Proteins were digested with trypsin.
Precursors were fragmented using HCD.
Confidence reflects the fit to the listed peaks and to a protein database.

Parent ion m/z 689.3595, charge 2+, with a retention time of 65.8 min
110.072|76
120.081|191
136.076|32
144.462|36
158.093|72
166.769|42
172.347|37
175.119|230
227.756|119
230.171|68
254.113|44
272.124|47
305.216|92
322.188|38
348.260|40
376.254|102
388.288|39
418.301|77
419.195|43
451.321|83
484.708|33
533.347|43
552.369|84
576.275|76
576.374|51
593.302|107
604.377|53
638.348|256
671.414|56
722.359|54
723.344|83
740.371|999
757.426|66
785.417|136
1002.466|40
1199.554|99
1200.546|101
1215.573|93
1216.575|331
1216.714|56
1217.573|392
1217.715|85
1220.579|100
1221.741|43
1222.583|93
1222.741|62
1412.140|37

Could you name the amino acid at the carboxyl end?
R, that is, arginine.

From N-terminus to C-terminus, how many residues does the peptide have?
The peptide is 9 residues long.

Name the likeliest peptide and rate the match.
[+304.2071]-AFDFPSSFR (good, 95%)

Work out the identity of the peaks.
Imm-F: 120.081
y1-17: 158.093
y1: 175.119
PSS-18 internal: 254.113
PSS internal: 272.124
tag ion: 305.216
y2: 322.188
a1: 348.260
b1: 376.254
y7-18^2: 419.195
y5-17: 576.275
y5: 593.302
b3: 638.348
y6-18: 722.359
y6-17: 723.344
y6: 740.371
a4: 757.426
b4: 785.417
y8: 1002.466